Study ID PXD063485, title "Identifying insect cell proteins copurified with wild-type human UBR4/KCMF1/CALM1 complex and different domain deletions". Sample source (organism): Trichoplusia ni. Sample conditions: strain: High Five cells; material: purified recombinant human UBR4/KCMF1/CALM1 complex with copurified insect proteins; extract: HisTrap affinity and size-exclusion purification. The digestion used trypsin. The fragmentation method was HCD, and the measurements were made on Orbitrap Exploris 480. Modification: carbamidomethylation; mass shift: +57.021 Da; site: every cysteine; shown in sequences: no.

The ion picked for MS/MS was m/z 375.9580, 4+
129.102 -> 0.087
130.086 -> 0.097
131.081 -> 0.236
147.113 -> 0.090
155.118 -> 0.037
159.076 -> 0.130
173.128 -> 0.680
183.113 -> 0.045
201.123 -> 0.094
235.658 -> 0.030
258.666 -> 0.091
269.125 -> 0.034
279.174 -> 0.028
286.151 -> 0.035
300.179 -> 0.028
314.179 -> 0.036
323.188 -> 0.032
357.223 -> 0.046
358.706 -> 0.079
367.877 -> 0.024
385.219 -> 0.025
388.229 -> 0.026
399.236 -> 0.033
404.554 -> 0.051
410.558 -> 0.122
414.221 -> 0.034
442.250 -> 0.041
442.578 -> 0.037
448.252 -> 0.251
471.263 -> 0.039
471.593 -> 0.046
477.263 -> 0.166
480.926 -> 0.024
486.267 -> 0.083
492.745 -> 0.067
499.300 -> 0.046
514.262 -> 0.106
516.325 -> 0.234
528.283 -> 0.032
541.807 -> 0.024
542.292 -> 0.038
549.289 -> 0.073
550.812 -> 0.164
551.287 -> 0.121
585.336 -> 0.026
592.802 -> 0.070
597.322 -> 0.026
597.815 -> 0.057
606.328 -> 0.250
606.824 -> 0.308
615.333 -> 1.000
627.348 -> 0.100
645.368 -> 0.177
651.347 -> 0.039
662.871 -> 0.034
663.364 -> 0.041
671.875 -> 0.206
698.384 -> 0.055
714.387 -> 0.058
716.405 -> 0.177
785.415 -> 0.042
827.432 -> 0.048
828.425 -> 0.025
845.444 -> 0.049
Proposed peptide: ASLERVEAENRVK, 99%
Molecular formula: C62H109N21O22
Calculated monoisotopic mass: 1499.8056 Da
Error: -1.8 ppm
Explained intensity: 81%
Bond coverage: 9 of 12
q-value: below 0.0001
Protein's organism: Trichoplusia ni
Measured neutral mass: 1499.803 Da
Peak assignments: 147.113 = y1, 516.325 = y4, 258.666 = y4++, 645.368 = y5, 323.188 = y5++, 716.405 = y6, 358.706 = y6++, 845.444 = y7, 550.812 = y9++, 615.333 = y10++, 410.558 = y10+++, 671.875 = y11++, 448.252 = y11+++, 477.263 = y12+++, 159.076 = b2, 785.415 = b7, 129.102 = y1-H2O, 130.086 = y1-NH3, 499.300 = y4-NH3, 314.179 = y5-H2O++, 827.432 = y7-H2O, 828.425 = y7-NH3, 414.221 = y7-H2O++, 541.807 = y9-H2O++, 606.328 = y10-H2O++, 606.824 = y10-NH3++, 662.871 = y11-H2O++, 663.364 = y11-NH3++, 131.081 = a2, 173.128 = internal SL-CO, 183.113 = internal SL-H2O, 201.123 = internal SL, 286.151 = internal ER, 385.219 = internal ERV, 399.236 = internal LER, 486.267 = internal SLER, 514.262 = internal ERVE